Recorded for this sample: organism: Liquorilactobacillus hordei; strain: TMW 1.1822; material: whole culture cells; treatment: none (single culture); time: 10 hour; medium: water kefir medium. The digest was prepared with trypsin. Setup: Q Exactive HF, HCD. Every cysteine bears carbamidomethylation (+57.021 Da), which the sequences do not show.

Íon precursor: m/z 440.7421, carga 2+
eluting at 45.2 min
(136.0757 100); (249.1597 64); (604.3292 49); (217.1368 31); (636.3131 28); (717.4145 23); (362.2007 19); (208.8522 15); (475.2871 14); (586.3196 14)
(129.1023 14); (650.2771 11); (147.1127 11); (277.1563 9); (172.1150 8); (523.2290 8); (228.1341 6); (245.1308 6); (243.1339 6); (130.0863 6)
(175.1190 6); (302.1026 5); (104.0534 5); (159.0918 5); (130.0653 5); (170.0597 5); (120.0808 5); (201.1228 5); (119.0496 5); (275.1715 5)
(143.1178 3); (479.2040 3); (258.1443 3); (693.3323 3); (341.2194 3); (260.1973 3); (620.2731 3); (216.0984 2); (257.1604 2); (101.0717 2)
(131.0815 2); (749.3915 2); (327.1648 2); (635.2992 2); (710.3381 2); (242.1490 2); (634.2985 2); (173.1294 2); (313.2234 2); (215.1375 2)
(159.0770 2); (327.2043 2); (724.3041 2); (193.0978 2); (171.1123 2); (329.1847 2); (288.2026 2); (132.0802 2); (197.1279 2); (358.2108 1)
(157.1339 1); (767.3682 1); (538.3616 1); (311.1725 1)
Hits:
#1 YLELSQK, high
Modifications: none
Molecular formula: C40H65N9O13
Theoretical neutral mass: 879.4702 Da
Error: -0.6 ppm
Cleavages seen: 6 of 6
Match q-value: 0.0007
From protein: DUF2507 domain-containing protein (BSQ49_03785, A0A3S6QP30)
Protein's organism: Liquorilactobacillus hordei
Residues the ladder does not order: none
Explained peaks: [(101.0717, "imm. Q"), (129.1023, "y1-H2O"), (130.0863, "y1-NH3"), (136.0757, "imm. Y"), (147.1127, "y1"), (173.1294, "internal LS-CO"), (201.1228, "internal LS"), (215.1375, "internal LE-CO"), (216.0984, "internal SQ"), (243.1339, "internal LE"), (249.1597, "a2"), (257.1604, "y2-H2O"), (258.1443, "y2-NH3"), (275.1715, "y2"), (277.1563, "b2"), (362.2007, "y3"), (475.2871, "y4"), (586.3196, "y5-H2O"), (604.3292, "y5"), (717.4145, "y6")]